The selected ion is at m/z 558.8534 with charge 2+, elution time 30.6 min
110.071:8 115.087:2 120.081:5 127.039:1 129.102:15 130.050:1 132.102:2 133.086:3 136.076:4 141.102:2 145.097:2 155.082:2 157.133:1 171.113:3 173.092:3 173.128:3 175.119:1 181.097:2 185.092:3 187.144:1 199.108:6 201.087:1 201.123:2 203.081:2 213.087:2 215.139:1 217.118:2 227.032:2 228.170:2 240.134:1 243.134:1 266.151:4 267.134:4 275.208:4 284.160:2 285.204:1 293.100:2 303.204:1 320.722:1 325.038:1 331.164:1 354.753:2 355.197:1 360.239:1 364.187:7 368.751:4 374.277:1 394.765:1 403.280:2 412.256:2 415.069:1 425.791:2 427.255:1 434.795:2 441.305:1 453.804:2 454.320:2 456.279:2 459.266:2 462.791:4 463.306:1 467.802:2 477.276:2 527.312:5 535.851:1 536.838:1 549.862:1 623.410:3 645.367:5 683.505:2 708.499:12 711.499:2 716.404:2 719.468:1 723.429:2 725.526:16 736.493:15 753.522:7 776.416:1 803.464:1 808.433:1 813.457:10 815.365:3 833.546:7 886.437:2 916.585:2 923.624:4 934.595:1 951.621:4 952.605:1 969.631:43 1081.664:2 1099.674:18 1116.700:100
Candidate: KRRKALPTF
Confidence: secure, 99%
Modified residues: none | Formula: C51H89N17O11 | Theoretical neutral mass: 1115.6927 Da | Precursor error: -0.4 ppm | Matched intensity: 44% | Cleavages seen: 6 of 8 | Protein match: Nuclear factor NF-kappa-B p100 subunit (NFKB2, Q00653) | Protein positions: 338-346 | Protein's organism: Homo sapiens | Measured neutral mass: 1115.692 Da | Order not shown by the fragments: K1-R2, K4-A5
What each peak is: y2 (267.134) | y3 (364.187) | y4 (477.276) | b2 (285.204) | b3 (441.305) | b5^2+ (320.722) | b6 (753.522) | b7^2+ (425.791) | b8 (951.621) | b5-NH3 (623.410) | b6-NH3 (736.493) | b6-NH3^2+ (368.751) | b7-NH3 (833.546) | b8-NH3 (934.595) | b8-NH3^2+ (467.802) | a6 (725.526) | a8 (923.624) | precursor (1116.700) | immonium F (120.081)

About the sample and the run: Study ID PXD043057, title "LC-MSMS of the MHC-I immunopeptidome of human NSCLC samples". In terms of species, the sample is from Homo sapiens. Sample details: material: lung tumor tissue; clinical group: non-small cell lung carcinoma; extract: MHC class I immunoprecipitation (W6/32), eluted peptides. The peptides went into the measurement without being digested by a protease. Acquired on orbitrap.